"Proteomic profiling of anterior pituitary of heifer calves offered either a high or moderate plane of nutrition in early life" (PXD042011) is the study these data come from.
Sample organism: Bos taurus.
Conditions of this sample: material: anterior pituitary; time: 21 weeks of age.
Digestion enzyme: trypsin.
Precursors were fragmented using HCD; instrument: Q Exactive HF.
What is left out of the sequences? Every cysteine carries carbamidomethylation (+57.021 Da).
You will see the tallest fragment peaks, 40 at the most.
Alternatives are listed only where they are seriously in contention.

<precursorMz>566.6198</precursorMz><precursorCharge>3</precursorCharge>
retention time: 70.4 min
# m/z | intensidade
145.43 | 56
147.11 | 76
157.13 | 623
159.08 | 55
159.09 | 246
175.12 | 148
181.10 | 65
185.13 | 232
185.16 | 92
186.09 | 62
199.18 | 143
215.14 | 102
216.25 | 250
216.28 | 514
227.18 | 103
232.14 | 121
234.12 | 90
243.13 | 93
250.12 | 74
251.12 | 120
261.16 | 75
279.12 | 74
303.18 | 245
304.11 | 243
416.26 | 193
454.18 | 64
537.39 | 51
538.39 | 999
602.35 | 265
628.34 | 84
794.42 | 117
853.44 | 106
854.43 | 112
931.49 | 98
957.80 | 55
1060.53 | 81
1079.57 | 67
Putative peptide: ALANMHESLEWLAGR
Confidence: secure, 99%
Mods: none
Chemical formula: C74H116N22O22S
Calculated monoisotopic mass: 1696.8355 Da
Precursor error: +1.2 ppm
Protein match: Exocyst complex component Sec8 (EXOC4, A6QLD1)
Species: Bos taurus
Identified fragments:
- y1, 175.12
- y2, 232.14
- y3, 303.18
- y4, 416.26
- y5, 602.35
- y8, 931.49
- y9, 1060.53
- b2, 185.13
- a2, 157.13
- int. ANMH, 454.18
- immonium W, 159.09